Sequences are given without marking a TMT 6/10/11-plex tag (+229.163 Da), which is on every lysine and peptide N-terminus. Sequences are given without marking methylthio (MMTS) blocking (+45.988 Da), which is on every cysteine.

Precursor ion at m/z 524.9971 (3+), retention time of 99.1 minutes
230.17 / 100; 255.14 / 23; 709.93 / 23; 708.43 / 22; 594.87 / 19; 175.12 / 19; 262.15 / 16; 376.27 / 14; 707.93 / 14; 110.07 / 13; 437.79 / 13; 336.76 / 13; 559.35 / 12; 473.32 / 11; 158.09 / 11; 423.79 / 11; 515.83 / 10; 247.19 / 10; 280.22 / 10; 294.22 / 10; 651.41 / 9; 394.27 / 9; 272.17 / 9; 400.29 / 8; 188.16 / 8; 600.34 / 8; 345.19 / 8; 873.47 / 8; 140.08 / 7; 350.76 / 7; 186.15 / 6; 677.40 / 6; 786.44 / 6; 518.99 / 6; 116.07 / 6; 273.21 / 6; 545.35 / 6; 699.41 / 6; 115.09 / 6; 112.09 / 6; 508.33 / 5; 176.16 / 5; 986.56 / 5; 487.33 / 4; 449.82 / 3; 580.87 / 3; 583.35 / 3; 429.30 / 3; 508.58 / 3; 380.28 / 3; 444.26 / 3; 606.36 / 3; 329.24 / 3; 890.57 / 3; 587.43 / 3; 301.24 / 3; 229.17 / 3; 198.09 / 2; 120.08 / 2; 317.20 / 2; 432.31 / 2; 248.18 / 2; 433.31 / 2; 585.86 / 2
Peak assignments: 175.12 y1 +R, 272.17 y2 +P, 600.34 y6, 699.41 y7 +V, 786.44 y8 +S, 873.47 y9 +S, 986.56 y10 +I, 587.43 b1 +K, 294.22 b1++, 350.76 b2++ +I, 394.27 b3++ +S, 437.79 b4++ +S, 487.33 b5++ +V, 515.83 b6++ +G, 559.35 b7++ +S, 594.87 b8++ +A, 651.41 b9++ +L, 158.09 y1-NH3, 255.14 y2-NH3, 585.86 b8-H2O++, 518.99 precursor-H2O+++, 112.09 immonium R-NH3, 230.17 tag ion
First choice: KISSVGSALPR
Certainty: confident, 99%
PTMs: only the fixed ones
Molecular formula: C64[13C]8H127N17[15N]2O19
Error: -4.4 ppm
Neutral mass: 1571.969 Da

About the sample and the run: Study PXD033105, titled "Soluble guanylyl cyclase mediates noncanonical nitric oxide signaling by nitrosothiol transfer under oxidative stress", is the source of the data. Species in the dataset: Mus musculus and Rattus norvegicus. The study asks how soluble guanylyl cyclase (GC1) alpha subunit transfers nitrosothiols to other proteins (transnitrosation) under oxidative stress, including to oxidized thioredoxin 1 and RhoA. Cysteine S-nitrosation targets were identified by TMT-labelled quantitative proteomics with biotin-switch enrichment of modified peptides. Proteins were cut into peptides with trypsin. Recorded on Q Exactive HF.